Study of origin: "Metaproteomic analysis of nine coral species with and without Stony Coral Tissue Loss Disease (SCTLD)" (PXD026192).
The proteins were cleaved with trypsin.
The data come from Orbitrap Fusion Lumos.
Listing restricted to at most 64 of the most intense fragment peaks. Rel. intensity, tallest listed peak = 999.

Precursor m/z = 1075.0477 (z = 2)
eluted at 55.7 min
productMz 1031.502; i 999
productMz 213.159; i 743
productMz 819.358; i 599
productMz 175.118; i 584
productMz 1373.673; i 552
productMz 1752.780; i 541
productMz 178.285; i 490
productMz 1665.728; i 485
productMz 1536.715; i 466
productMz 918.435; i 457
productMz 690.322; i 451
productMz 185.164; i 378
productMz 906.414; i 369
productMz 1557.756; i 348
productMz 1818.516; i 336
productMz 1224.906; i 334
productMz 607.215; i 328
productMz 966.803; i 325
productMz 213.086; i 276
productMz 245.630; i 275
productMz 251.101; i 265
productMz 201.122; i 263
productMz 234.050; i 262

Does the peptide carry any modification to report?
The answer is no.

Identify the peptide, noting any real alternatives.
LVALSEYDQVLVESANENR (prob. 99%)

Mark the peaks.
y1 at 175.118, a2 at 185.164, int LS at 201.122, b2 at 213.159, y6 at 690.322, y7 at 819.358, y8 at 918.435, y9 at 1031.502, y12 at 1373.673, y13 at 1536.715, y15 at 1752.780

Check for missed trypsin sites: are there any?
Count: 0.

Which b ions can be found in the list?
b2.

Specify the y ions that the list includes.
y1, y6, y7, y8, y9, y12, y13 and y15.